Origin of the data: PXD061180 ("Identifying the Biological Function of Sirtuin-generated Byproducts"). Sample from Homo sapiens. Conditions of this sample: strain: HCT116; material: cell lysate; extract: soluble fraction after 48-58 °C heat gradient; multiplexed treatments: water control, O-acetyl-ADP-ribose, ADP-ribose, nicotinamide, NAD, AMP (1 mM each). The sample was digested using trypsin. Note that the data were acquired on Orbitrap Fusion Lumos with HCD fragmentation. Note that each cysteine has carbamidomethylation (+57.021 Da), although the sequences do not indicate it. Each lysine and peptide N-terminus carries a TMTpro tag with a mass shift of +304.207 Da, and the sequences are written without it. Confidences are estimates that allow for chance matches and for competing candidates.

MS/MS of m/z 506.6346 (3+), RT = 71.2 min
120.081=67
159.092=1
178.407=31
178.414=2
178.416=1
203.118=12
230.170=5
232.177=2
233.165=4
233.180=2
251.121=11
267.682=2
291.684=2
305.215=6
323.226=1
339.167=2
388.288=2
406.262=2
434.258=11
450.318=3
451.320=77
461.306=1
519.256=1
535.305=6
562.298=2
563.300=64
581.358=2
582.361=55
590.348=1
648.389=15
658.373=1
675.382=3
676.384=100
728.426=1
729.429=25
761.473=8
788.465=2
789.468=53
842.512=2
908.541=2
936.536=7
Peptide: EELLFMK - high
Elemental formula: C58[13C]14H118N10[15N]4O18S
Theoretical neutral mass: 1516.8820 Da
Mass error: -0.0 ppm
Share of listed intensity explained: 84%
Bonds covered: 6 of 6
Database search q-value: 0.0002
Protein's organism: Homo sapiens
Neutral mass: 1516.882 Da
Order not shown by the fragments: none
Peak assignments: {"676.384": "b(3)", "451.320": "y(1)", "120.081": "imm. F", "563.300": "b(2)", "582.361": "y(2)", "789.468": "b(4)", "729.429": "y(3)", "648.389": "a(3)", "434.258": "b(1)", "761.473": "a(4)", "936.536": "b(5)", "305.215": "cleaved tag", "535.305": "a(2)", "291.684": "y(2)^2+", "908.541": "a(5)", "842.512": "y(4)", "406.262": "a(1)", "658.373": "b(3)-H2O"}